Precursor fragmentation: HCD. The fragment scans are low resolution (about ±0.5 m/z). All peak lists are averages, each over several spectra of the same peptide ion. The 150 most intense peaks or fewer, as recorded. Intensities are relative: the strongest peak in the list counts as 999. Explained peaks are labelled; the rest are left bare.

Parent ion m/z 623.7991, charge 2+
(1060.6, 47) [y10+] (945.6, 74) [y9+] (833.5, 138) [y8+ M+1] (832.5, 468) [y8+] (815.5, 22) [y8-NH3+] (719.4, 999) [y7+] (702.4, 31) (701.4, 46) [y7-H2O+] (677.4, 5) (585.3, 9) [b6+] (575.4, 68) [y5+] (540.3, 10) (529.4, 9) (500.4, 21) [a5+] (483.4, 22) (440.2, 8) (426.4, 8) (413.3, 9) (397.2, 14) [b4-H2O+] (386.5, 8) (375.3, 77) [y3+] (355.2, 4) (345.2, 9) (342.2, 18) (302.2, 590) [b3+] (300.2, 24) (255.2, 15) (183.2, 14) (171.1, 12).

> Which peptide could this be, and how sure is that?
DADLLGSAEAER
How sure: high

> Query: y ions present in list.
y3, y5, y7, y8, y9 and y10.

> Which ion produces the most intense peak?
Peak at m/z 719.4, assigned y7+: the last 7 residues (GSAEAER), charge 1+.